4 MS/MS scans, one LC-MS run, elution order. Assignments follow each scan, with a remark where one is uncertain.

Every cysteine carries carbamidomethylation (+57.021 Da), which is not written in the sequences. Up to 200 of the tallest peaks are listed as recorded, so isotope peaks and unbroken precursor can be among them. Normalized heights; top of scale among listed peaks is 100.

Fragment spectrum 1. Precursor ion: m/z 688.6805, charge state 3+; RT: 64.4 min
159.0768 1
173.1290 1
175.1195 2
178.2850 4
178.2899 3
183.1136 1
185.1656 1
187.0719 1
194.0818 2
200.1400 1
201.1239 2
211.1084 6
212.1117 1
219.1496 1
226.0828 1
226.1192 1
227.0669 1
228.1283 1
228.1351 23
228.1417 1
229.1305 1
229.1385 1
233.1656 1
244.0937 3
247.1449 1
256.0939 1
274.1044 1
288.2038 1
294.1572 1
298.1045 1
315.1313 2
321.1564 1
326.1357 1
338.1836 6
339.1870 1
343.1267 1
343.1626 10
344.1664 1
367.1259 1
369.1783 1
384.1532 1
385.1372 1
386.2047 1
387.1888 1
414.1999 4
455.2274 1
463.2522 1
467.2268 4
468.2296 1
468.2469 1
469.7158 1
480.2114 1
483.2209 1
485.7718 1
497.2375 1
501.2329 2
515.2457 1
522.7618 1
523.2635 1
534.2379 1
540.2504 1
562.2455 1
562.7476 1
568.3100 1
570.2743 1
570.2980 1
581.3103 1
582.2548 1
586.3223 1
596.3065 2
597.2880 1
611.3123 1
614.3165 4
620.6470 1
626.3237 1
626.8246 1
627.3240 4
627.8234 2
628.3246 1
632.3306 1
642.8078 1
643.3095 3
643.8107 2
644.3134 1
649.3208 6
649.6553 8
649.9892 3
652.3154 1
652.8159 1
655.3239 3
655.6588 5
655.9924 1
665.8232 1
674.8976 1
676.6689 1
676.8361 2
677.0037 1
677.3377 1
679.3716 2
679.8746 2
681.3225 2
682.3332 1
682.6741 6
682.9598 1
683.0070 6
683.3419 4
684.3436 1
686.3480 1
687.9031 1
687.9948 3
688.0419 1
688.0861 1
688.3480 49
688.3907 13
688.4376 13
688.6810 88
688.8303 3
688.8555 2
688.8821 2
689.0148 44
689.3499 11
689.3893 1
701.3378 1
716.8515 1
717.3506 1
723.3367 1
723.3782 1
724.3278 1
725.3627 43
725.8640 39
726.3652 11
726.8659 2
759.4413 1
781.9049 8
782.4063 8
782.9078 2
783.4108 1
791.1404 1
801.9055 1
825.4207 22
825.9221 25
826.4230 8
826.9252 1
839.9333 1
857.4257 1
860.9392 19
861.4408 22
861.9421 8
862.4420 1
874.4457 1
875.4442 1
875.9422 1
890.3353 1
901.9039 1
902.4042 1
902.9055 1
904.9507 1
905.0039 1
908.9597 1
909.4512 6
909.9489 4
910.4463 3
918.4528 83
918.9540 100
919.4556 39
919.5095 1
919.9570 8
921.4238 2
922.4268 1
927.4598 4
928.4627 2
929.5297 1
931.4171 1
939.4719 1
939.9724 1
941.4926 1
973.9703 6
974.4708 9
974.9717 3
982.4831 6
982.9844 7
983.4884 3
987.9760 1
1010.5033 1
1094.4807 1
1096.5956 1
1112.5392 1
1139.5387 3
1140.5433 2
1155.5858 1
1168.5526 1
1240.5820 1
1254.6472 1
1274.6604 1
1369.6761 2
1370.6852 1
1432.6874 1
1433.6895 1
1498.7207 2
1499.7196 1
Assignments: 159.0768 is int. AS, 173.1290 is int. SL-CO, 175.1195 is y1, 183.1136 is int. SL-H2O, 187.0719 is int. DA, 200.1400 is a2, 201.1239 is int. SL, 211.1084 is b2-NH3, 212.1117 is b2-NH3+i, 219.1496 is int. FV-CO, 228.1351 is b2, 229.1385 is b2+i, 244.0937 is int. QD, 247.1449 is int. FV, 256.0939 is int. DAS-H2O, 274.1044 is int. DAS, 315.1313 is int. QDA, 321.1564 is y2-NH3, 326.1357 is b3-NH3, 338.1836 is y2, 339.1870 is y2+i, 343.1626 is b3, 344.1664 is b3+i, 386.2047 is a4, 387.1888 is int. DASL, 414.1999 is b4, 455.2274 is y7-H2O^2, 467.2268 is y3, 468.2296 is y3+i, 483.2209 is b5-H2O, 501.2329 is b5, 523.2635 is int. PGRPD, 570.2743 is y9^2, 582.2548 is y4, 586.3223 is a6, 596.3065 is b6-H2O, 597.2880 is b6-NH3, 614.3165 is b6, 655.3239 is y17^3, 655.6588 is y17^3+i, 655.9924 is y17^3+2i, 676.8361 is y11^2, 677.3377 is y11^2+i, 681.3225 is y5, 682.6741 is p-NH3^3, 683.0070 is p-NH3^3+i, 683.3419 is p-NH3^3+2i, 688.3480 is p^3, 688.6810 is p^3+i, 716.8515 is y12-NH3^2, 717.3506 is y12-NH3^2+i, 725.3627 is y12^2, 725.8640 is y12^2+i, 726.3652 is y12^2+2i, 726.8659 is y12^2+3i, 781.9049 is y13^2, 782.4063 is y13^2+i, 782.9078 is y13^2+2i, 783.4108 is y13^2+3i, 825.4207 is y14^2, 825.9221 is y14^2+i, 826.4230 is y14^2+2i, 826.9252 is y14^2+3i, 860.9392 is y15^2, 861.4408 is y15^2+i, 861.9421 is y15^2+2i, 862.4420 is y15^2+3i, 909.4512 is y7-H2O, 918.4528 is y16^2, 918.9540 is y16^2+i, 919.4556 is y16^2+2i, 919.9570 is y16^2+3i, 927.4598 is y7, 928.4627 is y7+i, 973.9703 is y17-NH3^2, 974.4708 is y17-NH3^2+i, 974.9717 is y17-NH3^2+2i, 982.4831 is y17^2, 982.9844 is y17^2+i, 983.4884 is y17^2+2i, 1139.5387 is y9, 1140.5433 is y9+i, 1432.6874 is y12-NH3, 1433.6895 is y12-NH3+i
Interpretation: VQDASLPGRPDFVVDEYR selected as M+1
Reliability: 99%
Theoretical neutral mass: 2062.0120 Da
Share of listed intensity explained: 78%
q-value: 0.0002
Observed mass: 2063.020 Da (M+1 peak)

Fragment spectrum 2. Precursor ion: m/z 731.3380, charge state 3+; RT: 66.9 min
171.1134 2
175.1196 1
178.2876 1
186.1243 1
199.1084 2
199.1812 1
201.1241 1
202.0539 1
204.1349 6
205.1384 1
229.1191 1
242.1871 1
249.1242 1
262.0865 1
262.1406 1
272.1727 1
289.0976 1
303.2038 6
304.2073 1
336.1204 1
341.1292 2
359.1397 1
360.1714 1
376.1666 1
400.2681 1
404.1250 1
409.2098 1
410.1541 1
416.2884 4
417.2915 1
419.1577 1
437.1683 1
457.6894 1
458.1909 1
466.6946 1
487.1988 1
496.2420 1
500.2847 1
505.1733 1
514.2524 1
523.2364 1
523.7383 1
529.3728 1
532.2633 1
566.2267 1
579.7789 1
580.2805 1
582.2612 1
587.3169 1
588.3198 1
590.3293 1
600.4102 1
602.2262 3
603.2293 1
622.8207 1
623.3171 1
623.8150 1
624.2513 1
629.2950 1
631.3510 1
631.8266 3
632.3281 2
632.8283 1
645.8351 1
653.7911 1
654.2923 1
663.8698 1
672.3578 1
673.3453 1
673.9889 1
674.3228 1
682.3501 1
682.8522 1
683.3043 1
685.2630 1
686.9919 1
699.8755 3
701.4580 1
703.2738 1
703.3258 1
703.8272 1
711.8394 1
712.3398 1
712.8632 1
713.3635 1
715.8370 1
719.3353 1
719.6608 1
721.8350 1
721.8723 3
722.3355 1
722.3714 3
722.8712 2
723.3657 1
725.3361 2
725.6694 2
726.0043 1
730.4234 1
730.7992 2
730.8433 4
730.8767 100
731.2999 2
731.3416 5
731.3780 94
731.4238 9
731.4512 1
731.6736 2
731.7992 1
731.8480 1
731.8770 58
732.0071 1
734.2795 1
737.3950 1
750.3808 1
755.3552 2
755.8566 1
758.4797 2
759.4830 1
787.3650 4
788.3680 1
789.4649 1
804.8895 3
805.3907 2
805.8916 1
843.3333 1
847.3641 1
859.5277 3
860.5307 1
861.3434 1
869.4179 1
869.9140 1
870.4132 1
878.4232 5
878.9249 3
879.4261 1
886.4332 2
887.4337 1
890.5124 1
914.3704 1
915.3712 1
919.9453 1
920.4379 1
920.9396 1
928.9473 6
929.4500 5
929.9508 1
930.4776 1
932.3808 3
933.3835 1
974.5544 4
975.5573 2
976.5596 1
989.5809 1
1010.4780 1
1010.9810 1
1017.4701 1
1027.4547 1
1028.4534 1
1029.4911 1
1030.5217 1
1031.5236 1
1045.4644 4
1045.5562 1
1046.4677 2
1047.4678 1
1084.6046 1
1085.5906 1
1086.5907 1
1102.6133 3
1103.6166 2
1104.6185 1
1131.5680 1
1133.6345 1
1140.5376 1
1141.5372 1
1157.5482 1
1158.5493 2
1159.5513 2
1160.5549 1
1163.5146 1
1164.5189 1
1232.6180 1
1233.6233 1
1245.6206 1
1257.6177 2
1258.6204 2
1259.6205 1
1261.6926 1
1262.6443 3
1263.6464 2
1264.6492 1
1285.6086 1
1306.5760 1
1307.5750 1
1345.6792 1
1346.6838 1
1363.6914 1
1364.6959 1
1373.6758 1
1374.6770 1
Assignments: 262.1406 is y2, 336.1204 is b3, 409.2098 is y3, 419.1577 is b4-H2O, 437.1683 is b4, 566.2267 is b5-H2O, 582.2612 is b10^2, 629.2950 is y5, 653.7911 is b11^2, 654.2923 is b11^2+i, 673.9889 is y17^3, 674.3228 is y17^3+i, 683.3043 is b6, 703.3258 is b12^2, 703.8272 is b12^2+i, 711.8394 is y12^2, 712.3398 is y12^2+i, 725.3361 is p-H2O^3, 725.6694 is p-H2O^3+i, 726.0043 is p-H2O^3+2i, 731.3416 is p^3, 755.3552 is y13^2, 755.8566 is y13^2+i, 787.3650 is y7, 788.3680 is y7+i, 804.8895 is y14^2, 805.3907 is y14^2+i, 805.8916 is y14^2+2i, 869.9140 is y15-NH3^2, 870.4132 is y15-NH3^2+i, 878.4232 is y15^2, 878.9249 is y15^2+i, 879.4261 is y15^2+2i, 886.4332 is y8, 887.4337 is y8+i, 919.9453 is y16-H2O^2, 920.4379 is y16-NH3^2, 920.9396 is y16-NH3^2+i, 928.9473 is y16^2, 929.4500 is y16^2+i, 929.9508 is y16^2+2i, 1010.4780 is y17^2, 1010.9810 is y17^2+i, 1029.4911 is y9, 1157.5482 is y10, 1163.5146 is b10, 1164.5189 is b10+i, 1285.6086 is y11, 1306.5760 is b11, 1307.5750 is b11+i
Interpretation: DGYTFVSHQQE(me)VGTGYFDK
Reliability: 90%
Theoretical neutral mass: 2190.9858 Da
Error: +2.9 ppm
Share of listed intensity explained: 13%
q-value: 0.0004
Observed mass: 2190.992 Da

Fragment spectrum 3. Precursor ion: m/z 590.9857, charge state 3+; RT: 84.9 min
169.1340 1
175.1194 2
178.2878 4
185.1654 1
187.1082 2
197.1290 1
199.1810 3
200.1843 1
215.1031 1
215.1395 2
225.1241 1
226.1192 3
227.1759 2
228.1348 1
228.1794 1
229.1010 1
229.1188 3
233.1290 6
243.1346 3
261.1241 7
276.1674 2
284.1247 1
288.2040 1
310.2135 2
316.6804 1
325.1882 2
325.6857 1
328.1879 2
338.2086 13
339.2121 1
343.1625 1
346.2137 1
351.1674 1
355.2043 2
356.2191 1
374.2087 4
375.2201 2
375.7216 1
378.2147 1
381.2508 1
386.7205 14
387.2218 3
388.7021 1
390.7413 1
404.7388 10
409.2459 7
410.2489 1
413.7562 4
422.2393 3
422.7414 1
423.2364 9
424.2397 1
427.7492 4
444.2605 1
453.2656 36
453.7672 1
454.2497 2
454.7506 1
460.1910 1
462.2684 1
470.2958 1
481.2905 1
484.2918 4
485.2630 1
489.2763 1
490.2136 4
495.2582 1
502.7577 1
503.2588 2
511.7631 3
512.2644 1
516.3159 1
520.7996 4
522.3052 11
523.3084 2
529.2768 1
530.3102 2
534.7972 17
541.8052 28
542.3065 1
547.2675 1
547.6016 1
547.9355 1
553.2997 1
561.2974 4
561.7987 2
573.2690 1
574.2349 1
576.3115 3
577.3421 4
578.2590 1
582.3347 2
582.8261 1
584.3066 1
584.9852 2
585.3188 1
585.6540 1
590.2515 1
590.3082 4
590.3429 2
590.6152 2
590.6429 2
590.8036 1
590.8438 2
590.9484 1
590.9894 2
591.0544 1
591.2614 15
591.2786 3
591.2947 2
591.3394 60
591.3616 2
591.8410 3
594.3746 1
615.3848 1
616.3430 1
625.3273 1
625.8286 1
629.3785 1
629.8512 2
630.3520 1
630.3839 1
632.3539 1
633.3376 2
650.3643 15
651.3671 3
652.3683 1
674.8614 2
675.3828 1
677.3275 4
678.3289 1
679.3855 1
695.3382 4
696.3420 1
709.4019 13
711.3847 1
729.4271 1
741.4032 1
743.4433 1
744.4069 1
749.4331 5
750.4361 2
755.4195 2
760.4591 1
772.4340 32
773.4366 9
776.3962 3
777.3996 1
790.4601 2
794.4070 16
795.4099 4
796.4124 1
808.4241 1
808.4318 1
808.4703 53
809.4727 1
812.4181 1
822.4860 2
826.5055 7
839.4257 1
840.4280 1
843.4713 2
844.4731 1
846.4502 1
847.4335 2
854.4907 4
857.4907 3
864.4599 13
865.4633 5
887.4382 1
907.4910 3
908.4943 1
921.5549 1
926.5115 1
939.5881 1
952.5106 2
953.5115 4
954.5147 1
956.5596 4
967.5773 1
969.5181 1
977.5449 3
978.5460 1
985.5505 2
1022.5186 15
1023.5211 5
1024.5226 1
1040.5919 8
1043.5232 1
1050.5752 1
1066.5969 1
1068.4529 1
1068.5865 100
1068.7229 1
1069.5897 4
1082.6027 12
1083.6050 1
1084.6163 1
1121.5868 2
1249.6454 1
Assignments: 169.1340 is a2, 175.1194 is y1, 197.1290 is b2, 276.1674 is y2, 316.6804 is y5-H2O^2, 325.6857 is y5^2, 351.1674 is b4, 375.2201 is y6^2, 375.7216 is y6^2+i, 423.2364 is y3, 424.2397 is y3+i, 489.2763 is y8^2, 522.3052 is y4, 523.3084 is y4+i, 584.9852 is p-H2O^3, 585.3188 is p-H2O^3+i, 585.6540 is p-H2O^3+2i, 590.9894 is p^3, 632.3539 is y5-H2O, 633.3376 is y5-NH3, 650.3643 is y5, 651.3671 is y5+i, 652.3683 is y5+2i, 677.3275 is b8-H2O, 678.3289 is b8-H2O+i, 695.3382 is b8, 696.3420 is b8+i, 749.4331 is y6, 750.4361 is y6+i, 776.3962 is b9-H2O, 777.3996 is b9-H2O+i, 794.4070 is b9, 795.4099 is b9+i, 796.4124 is b9+2i, 846.4502 is y7-H2O, 847.4335 is y7-NH3, 864.4599 is y7, 865.4633 is y7+i, 907.4910 is b10, 908.4943 is b10+i, 977.5449 is y8, 978.5460 is y8+i, 1022.5186 is b11, 1023.5211 is b11+i, 1024.5226 is b11+2i, 1121.5868 is b12, 1249.6454 is b13
Interpretation: VPN(-nh3)GVSGTVIDVQVFTR
Reliability: 70%
Observed mass: 1769.935 Da

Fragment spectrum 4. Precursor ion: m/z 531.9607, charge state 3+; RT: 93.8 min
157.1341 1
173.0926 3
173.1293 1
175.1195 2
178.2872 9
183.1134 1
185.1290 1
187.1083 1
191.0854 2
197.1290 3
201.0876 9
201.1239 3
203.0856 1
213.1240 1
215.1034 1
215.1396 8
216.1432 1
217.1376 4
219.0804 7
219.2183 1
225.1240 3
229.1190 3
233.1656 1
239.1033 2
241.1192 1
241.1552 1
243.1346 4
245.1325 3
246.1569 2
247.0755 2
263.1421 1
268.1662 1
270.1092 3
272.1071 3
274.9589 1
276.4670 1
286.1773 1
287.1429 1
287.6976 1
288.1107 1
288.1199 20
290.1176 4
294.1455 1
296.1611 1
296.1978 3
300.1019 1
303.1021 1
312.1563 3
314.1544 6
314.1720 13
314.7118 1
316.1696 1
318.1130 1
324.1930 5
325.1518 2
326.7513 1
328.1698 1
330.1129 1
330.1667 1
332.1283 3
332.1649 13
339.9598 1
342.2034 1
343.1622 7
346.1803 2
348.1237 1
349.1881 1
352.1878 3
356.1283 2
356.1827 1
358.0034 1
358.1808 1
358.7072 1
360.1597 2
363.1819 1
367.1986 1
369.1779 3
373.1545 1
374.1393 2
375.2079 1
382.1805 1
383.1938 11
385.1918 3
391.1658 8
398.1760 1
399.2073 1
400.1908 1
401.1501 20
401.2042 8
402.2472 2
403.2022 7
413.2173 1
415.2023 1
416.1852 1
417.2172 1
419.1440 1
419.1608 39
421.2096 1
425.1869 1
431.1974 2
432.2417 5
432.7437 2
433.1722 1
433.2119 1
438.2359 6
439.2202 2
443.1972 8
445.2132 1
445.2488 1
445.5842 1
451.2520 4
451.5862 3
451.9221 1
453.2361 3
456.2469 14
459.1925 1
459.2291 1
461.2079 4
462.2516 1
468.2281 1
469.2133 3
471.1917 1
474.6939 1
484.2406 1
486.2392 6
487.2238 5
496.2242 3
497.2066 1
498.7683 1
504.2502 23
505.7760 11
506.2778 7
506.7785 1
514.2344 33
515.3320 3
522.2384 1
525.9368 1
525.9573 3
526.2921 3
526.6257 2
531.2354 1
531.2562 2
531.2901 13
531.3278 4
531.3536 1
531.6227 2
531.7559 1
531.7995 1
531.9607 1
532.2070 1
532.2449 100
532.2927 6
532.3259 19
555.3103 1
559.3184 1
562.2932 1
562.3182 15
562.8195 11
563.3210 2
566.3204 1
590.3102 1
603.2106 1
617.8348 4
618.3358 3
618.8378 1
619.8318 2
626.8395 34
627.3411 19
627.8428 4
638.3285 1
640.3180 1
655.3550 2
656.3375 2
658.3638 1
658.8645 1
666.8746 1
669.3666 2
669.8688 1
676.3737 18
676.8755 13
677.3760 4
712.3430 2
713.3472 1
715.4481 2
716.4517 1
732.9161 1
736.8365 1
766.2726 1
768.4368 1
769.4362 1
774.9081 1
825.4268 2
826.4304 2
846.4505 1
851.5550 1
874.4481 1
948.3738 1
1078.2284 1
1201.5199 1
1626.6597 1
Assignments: 175.1195 is y1, 215.1396 is a2, 216.1432 is a2+i, 225.1240 is b2-H2O, 243.1346 is b2, 324.1930 is b3-H2O, 342.2034 is b3, 358.7072 is y5^2, 432.2417 is y6^2, 432.7437 is y6^2+i, 451.2520 is y10^3, 451.5862 is y10^3+i, 451.9221 is y10^3+2i, 453.2361 is b4-H2O, 505.7760 is y7^2, 506.2778 is y7^2+i, 506.7785 is y7^2+2i, 525.9573 is p-H2O^3, 526.2921 is p-H2O^3+i, 526.6257 is p-H2O^3+2i, 531.9607 is p^3, 562.3182 is y8^2, 562.8195 is y8^2+i, 563.3210 is y8^2+2i, 566.3204 is b5-H2O, 617.8348 is y9-H2O^2, 618.3358 is y9-H2O^2+i, 618.8378 is y9-H2O^2+2i, 626.8395 is y9^2, 627.3411 is y9^2+i, 627.8428 is y9^2+2i, 676.3737 is y10^2, 676.8755 is y10^2+i, 677.3760 is y10^2+2i, 732.9161 is y11^2, 846.4505 is y6-NH3
Interpretation: ELVELFFEE(me)IRR
Reliability: 35%
Other candidates: ELVELFFE(me)EIRR 35%; ELVELFFEEIR(me)R 20%
Same sequence; the site is what is uncertain.
Observed mass: 1592.860 Da

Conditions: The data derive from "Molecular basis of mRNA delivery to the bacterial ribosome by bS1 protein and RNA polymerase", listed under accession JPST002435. Species of origin: Escherichia coli. Sample details: fraction: peptide SEC fraction 10. Proteins were digested with trypsin. Spectra from Orbitrap Fusion Lumos, fragmentation method HCD.